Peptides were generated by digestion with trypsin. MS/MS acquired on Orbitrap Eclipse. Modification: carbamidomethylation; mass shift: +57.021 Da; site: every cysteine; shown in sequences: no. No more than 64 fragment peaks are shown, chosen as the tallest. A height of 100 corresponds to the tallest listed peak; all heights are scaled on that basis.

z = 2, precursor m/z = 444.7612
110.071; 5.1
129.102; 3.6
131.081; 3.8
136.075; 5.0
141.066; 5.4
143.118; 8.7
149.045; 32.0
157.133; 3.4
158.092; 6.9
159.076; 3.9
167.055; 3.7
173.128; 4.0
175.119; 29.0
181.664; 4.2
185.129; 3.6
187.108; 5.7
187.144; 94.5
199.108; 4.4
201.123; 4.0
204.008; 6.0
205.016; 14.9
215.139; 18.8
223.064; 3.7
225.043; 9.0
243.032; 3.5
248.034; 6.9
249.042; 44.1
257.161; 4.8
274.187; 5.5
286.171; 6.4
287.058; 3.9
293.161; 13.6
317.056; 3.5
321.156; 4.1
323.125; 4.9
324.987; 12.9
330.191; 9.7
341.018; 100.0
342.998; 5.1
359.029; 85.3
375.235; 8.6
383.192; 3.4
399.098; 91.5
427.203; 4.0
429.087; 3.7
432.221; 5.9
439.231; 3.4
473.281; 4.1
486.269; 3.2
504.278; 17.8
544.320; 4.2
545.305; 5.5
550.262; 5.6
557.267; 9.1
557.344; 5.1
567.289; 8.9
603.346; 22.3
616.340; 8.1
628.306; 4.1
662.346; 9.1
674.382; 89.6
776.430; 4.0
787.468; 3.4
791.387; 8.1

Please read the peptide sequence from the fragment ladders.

Precursor at m/z 444.7612 and 2+, hence neutral mass 887.508 Da.

Reading the y ions from the C-terminus, with water plus a proton (19.018) as the start:
y1 175.119: +156.101 = R
y2 274.187: +99.068 = V
y3 375.235: +101.048 = T
y4 504.278: +129.043 = E
y5 603.346: +99.068 = V
y6 674.382: +71.036 = A
y7 787.468: +113.086 = L/I
Between the last y ion and the whole peptide (MH+): 101.05 = T

The peptide matched here is TLAVETVR; its mass is calculated as 887.508 Da. Note that the steps do not separate L from I.

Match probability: 0.99
Peak assignments: 175.119: y1, 274.187: y2, 375.235: y3, 504.278: y4, 603.346: y5, 674.382: y6, 787.468: y7, 215.139: b2, 158.092: y1-NH3, 257.161: y2-NH3, 486.269: y4-H2O, 187.144: a2